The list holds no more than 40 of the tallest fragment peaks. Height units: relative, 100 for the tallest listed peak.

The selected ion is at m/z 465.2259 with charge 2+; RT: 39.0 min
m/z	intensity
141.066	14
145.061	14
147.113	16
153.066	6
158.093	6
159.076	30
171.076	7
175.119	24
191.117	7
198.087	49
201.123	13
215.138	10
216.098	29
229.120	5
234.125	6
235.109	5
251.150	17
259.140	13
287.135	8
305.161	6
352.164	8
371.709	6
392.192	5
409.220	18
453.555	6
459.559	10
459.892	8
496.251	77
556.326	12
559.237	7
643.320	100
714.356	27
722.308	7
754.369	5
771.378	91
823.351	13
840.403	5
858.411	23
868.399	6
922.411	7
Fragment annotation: 175.12 (y1); 409.22 (y3); 496.25 (y4); 643.32 (y5); 714.36 (y6); 771.38 (y7); 858.41 (y8); 159.08 (b2); 216.10 (b3); 287.14 (b4); 158.09 (y1-NH3); 305.16 (y2-NH3); 392.19 (y3-NH3); 840.40 (y8-H2O); 141.07 (b2-H2O); 198.09 (b3-H2O); 259.14 (a4); 145.06 (int SG); 235.11 (int FS)
Likeliest peptide: ASGAFSSFR
Est. probability: 99%
Close rivals: nothing close
Formula: C41H60N12O13
Calculated mass: 928.4403 Da
Bond coverage: 7 of 8
Organism: Mus musculus
Measured neutral mass: 928.437 Da
Specificity: one end was not made by the enzyme

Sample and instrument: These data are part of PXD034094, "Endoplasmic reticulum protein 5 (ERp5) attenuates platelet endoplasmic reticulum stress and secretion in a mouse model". This sample is of Mus musculus origin. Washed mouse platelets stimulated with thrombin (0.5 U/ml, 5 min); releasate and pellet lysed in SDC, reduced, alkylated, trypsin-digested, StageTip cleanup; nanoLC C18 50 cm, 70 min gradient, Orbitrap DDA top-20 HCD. Sample details: genotype: wild type; material: platelet releasate; treatment: thrombin 0.5 U/ml; time: 5 min; sex: male. The digesting enzyme was trypsin. Fragmentation was carried out by HCD, with Q Exactive HF as the instrument.